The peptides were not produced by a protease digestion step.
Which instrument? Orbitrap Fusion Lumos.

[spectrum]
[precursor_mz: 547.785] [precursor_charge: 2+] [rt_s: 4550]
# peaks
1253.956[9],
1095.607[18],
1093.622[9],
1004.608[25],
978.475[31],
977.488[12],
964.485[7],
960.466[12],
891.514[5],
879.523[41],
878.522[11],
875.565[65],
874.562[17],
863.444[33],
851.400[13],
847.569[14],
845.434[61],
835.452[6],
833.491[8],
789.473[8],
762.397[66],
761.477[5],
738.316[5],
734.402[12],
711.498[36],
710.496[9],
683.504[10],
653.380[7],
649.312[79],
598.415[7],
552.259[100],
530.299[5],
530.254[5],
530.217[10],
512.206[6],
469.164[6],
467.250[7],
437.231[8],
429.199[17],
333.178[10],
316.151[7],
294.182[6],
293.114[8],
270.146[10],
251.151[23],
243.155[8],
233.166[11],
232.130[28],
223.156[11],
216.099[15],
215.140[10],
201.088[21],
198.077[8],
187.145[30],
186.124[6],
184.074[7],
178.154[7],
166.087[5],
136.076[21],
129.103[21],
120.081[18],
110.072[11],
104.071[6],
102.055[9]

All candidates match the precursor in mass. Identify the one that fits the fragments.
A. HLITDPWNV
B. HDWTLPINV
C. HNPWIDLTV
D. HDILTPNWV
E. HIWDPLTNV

The answer is HIWDPLTNV, option E. For the b and y ions, the match counts are 4 for A, 3 for B, 1 for C, 1 for D and 9 for E.

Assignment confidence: very high
Fragment matches: 110.072 -> imm. H; 187.145 -> int LT-CO; 215.140 -> int LT; 216.099 -> int TN; 223.156 -> a2; 232.130 -> y2; 251.151 -> b2; 316.151 -> y3-NH3; 333.178 -> y3; 437.231 -> b3; 552.259 -> b4; 649.312 -> b5; 734.402 -> a6; 762.397 -> b6; 835.452 -> a7; 845.434 -> b7-H2O; 863.444 -> b7; 960.466 -> b8-NH3; 977.488 -> b8